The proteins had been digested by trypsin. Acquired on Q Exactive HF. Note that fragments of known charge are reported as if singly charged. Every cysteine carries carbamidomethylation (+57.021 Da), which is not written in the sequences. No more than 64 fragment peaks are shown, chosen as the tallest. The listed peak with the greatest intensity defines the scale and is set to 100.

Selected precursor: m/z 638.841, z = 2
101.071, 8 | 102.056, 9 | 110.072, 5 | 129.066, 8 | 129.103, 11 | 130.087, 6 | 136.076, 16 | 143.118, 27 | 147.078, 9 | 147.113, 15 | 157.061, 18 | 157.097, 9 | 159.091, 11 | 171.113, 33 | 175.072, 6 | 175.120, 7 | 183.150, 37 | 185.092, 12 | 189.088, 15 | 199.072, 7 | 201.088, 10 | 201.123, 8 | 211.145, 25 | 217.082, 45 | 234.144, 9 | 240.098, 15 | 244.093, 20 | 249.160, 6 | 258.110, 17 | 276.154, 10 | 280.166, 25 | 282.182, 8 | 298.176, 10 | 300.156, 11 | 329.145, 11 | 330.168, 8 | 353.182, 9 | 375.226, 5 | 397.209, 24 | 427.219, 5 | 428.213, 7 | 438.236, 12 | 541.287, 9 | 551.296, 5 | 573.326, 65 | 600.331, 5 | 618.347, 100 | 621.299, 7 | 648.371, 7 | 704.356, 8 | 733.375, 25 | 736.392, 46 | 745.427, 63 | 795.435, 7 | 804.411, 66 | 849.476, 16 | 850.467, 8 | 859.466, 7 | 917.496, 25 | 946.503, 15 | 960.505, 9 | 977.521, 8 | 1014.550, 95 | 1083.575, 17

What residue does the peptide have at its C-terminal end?
Lysine, K.

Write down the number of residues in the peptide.
It has 11 residues.

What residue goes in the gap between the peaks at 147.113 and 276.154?
The distance between the peaks is 129.041, which fits the residue mass of glutamate (E), 129.043.

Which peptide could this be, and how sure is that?
VAEQIYPTVEK [0.99]

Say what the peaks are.
y1 147.113, y2 276.154, y3 375.226, y5 573.326, y6 736.392, y7 849.476, y8 977.521, b2 171.113, b3 300.156, b4 428.213, b6 704.356, y1-H2O 129.103, y1-NH3 130.087, y8-NH3 960.505, a2 143.118, internal-PTV-H2O 280.166, internal-PTV 298.176, internal-AEQ 329.145, internal-TVE 330.168, internal-PTVE 427.219, imm(Q) 101.071, imm(E) 102.056, imm(Y) 136.076

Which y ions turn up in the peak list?
y1, y2, y3, y5, y6, y7 and y8.

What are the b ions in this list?
b2, b3, b4 and b6.